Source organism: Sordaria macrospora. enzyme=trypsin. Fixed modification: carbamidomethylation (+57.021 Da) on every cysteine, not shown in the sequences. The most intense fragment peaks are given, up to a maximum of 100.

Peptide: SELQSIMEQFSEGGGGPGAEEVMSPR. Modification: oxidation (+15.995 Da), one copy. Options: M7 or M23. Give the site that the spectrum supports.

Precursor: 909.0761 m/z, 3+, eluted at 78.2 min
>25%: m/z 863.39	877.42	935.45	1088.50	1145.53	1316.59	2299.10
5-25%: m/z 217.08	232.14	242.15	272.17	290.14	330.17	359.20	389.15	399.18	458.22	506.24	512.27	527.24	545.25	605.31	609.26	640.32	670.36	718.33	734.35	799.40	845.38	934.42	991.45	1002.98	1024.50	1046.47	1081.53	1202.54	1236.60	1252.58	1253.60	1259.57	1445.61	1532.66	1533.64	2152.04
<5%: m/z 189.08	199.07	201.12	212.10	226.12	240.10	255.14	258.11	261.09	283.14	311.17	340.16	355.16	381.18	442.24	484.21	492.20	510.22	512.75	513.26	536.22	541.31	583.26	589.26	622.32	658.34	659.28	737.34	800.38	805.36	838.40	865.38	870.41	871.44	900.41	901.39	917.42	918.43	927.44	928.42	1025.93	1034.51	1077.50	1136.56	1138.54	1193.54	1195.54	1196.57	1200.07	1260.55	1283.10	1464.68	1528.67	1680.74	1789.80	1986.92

y7 at 863.39, y10 at 1088.50 and y11 at 1145.53 can be explained by M23 but not by M7. So it is M23: SELQSIMEQFSEGGGGPGAEEVM[+15.9949]SPR.

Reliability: almost certain
Identified fragments:
ion	m/z
b2-H2O	199.07
int. SI	201.12
int. GGP	212.10
b2	217.08
int. PGA	226.12
int. EQ-H2O	240.10
int. LQ	242.15
y2-NH3	255.14
int. EQ	258.11
int. ME	261.09
y2	272.17
int. GPGA	283.14
b3	330.17
int. PGAE	355.16
y3	359.20
int. MEQ	389.15
y4-CH4SO	442.24
b4	458.22
int. PGAEE	484.21
y4	506.24
b5-H2O	527.24
y5-CH4SO	541.31
b5	545.25
y5	605.31
b6-H2O	640.32
b6	658.34
y6	734.35
y7-CH4SO	799.40
y7-H2O	845.38
y7	863.39
b8-H2O	900.41
b8-NH3	901.39
b8	918.43
y8	934.42
y9	991.45
y10-CH4SO	1024.50
y20-NH3²⁺	1025.93
b9	1046.47
y11-CH4SO	1081.53
y10	1088.50
y11	1145.53
b10	1193.54
y12	1202.54
y13	1259.57
y14	1316.59
y15	1445.61
y16	1532.66
y18-H2O	1789.80